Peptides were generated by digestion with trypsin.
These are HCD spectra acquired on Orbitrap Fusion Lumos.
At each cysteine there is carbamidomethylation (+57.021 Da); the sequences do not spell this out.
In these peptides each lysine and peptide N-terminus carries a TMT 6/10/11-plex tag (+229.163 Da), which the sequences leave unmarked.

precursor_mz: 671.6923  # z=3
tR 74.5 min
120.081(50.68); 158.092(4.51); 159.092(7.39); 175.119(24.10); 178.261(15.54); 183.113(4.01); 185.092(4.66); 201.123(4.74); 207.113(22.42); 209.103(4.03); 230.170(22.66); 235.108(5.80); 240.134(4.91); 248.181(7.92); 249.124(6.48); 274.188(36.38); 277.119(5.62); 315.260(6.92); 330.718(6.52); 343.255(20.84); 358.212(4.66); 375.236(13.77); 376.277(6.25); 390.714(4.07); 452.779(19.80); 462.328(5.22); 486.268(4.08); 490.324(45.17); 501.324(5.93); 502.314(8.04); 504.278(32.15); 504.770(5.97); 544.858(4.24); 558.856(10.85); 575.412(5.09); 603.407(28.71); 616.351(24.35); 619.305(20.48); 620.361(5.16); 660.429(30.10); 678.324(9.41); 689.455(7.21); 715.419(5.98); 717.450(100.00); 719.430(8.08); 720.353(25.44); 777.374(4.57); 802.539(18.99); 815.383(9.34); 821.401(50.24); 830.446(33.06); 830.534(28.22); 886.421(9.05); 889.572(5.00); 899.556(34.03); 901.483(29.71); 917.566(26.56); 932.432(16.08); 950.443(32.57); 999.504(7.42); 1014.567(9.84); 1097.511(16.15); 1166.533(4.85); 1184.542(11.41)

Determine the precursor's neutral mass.
A neutral mass of 2012.055 Da follows from (m/z − 1.00728) × 3.

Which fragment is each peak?
158.092: y(1)-NH3; 175.119: y(1); 230.170: cleaved tag; 274.188: y(2); 501.324: b(3); 616.351: b(4); 678.324: y(6); 715.419: b(5); 815.383: y(7); 830.446: b(6); 886.421: y(8); 901.483: b(7); 999.504: y(9); 1014.567: b(8)

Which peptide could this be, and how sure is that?
SLADVDAILAHTMGDVR (98%)
Further peaks fit a co-eluting peptide: LFIGGLSFETTDESLR/3 at m/z 672.03, with 375.236: y(3); 490.324: b(2); 504.278: y(4); 603.407: b(3); 619.305: y(5); 660.429: b(4); 717.450: b(5); 720.353: y(6); 821.401: y(7); 830.534: b(6); 917.566: b(7); 950.443: y(8); 1097.511: y(9); 1184.542: y(10)